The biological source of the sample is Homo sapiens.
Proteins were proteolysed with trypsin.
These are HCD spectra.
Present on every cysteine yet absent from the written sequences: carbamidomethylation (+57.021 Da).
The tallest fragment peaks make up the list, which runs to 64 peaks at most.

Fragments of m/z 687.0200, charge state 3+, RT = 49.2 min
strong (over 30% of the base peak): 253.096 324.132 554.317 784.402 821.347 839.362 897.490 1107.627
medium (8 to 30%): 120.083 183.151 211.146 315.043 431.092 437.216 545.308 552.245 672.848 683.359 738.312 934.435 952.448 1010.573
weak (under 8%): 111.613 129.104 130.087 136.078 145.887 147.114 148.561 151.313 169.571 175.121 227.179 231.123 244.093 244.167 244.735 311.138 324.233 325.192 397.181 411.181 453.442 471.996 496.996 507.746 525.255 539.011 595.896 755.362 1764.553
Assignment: DHAIDGETLPLLTEEHLR - highly likely, 90%
Molecular formula: C89H143N25O31; Precursor error: -0.0 ppm; Share of listed intensity explained: 77%; Protein: Sterile alpha motif domain-containing protein 7 (SAMD7, Q7Z3H4); Location: 351-368; Organism: Homo sapiens; Precursor neutral mass: 2058.038 Da; Order taken from the database: D1-H2, G6-E7, E14-L17
Assigned peaks:
y1	175.121
LP-CO internal	183.151
LP internal	211.146
LL internal	227.179
b2	253.096
b3	324.132
LPL internal	324.233
b8-H2O^2	411.181
b4	437.216
b10^2	525.255
y9-H2O^2	545.308
b5	552.245
y9^2	554.317
y5	683.359
b7	738.312
y6	784.402
b8-H2O	821.347
b8	839.362
y7	897.490
b9-H2O	934.435
b9	952.448
y8	1010.573
y9	1107.627